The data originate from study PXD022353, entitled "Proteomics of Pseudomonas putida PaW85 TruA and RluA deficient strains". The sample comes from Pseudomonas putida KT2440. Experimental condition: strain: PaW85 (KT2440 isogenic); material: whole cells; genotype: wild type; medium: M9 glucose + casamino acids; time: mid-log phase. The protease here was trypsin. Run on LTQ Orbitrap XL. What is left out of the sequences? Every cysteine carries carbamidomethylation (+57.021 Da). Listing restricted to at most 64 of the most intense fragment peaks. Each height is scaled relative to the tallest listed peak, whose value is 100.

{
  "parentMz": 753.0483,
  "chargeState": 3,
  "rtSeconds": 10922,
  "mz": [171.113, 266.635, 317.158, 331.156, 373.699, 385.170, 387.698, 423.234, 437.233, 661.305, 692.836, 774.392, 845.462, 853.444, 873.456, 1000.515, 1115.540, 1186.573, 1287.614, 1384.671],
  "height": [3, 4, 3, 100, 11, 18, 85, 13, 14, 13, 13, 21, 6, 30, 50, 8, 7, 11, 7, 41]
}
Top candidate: HGLSHELVPTADFPALYFDK (confidence 90%)
Mods: none
Elemental formula: C106H153N25O30
Bond coverage: 9 of 19
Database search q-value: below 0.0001
Protein's organism: Pseudomonas putida
Measured neutral mass: 2256.123 Da
Labelled peaks:
  171.113 internal GL
  266.635 b5++
  331.156 b6++
  385.170 internal PTAD
  387.698 b7++
  437.233 b8++
  661.305 b6
  692.836 y12++
  774.392 b7
  845.462 a8
  853.444 y7
  873.456 b8
  1000.515 y8
  1115.540 y9
  1186.573 y10
  1287.614 y11
  1384.671 y12